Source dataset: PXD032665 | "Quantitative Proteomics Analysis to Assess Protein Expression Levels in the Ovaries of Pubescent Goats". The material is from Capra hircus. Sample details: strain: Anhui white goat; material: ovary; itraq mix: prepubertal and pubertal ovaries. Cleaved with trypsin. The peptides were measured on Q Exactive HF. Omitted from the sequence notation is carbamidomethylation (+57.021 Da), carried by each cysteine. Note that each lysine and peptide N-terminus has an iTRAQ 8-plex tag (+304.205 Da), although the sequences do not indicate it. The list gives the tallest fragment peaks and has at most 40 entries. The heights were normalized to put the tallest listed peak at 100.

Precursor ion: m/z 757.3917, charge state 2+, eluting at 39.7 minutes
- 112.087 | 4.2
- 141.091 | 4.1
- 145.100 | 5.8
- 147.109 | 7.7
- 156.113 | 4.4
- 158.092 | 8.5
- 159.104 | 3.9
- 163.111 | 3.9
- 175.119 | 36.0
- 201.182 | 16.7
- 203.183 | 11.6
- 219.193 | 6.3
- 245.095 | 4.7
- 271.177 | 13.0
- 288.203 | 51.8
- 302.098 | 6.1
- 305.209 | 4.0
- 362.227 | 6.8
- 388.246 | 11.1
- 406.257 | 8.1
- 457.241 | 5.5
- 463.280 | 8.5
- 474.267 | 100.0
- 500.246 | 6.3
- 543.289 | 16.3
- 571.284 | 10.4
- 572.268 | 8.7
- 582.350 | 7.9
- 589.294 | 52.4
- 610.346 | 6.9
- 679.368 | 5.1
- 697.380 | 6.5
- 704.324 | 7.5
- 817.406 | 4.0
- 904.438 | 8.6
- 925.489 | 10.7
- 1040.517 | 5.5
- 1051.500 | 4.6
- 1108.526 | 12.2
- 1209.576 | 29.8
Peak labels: 112.09 is immonium R-NH3 | 158.09 is y1-NH3 | 175.12 is y1 | 271.18 is y2-NH3 | 288.20 is y2 | 302.10 is int(N[Deamidated]GE) | 406.26 is b1 | 457.24 is y4-NH3 | 463.28 is b2 | 474.27 is y4 | 571.28 is y5-H2O | 572.27 is y5-NH3 | 582.35 is a3 | 589.29 is y5 | 610.35 is b3 | 679.37 is b4-H2O | 697.38 is b4 | 704.32 is y6 | 817.41 is y7 | 904.44 is y8 | 925.49 is b6 | 1040.52 is b7 | 1051.50 is y9 | 1108.53 is y10
Candidate sequences:
1) TGFSLDN[Deamidated]GELR, 99%
Chemical formula: C58[13C]7H104N17[15N]O23; Monoisotopic mass: 1512.7727 Da; Error: -2.5 ppm; Cleavages seen: 9 of 10; Residues the ladder does not order: G8-E9